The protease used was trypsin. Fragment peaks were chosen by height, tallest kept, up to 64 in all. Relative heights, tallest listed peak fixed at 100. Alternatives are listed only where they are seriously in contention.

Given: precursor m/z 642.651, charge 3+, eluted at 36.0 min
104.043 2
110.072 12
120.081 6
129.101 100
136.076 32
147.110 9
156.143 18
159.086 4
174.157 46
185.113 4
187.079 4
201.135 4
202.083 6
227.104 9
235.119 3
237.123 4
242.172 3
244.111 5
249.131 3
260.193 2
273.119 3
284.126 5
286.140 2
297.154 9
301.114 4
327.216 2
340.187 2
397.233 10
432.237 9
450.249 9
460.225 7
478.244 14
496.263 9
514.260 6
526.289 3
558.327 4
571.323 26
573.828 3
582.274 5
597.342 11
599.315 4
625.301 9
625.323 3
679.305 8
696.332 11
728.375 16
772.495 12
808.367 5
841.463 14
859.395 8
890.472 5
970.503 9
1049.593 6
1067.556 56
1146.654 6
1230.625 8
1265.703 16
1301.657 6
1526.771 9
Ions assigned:
147.110	y1
260.193	y2
597.342	y5
728.375	y6
841.463	y7
970.503	y8
1067.556	y9
1230.625	y10
1301.657	y11
1526.771	y13
286.140	b3
625.301	b6
696.332	b7
859.395	b8
679.305	b7-NH3
129.101	a2
227.104	internal PE
297.154	internal PQA
301.114	internal GEN
340.187	internal PEL
110.072	imm. H
136.076	imm. Y
Top candidate: VGENPQAYPELMAEHLK [confident, 99%]
Matched intensity: 55%
Stretches of unproven order: V1-E3, P5-Q6, A13-H15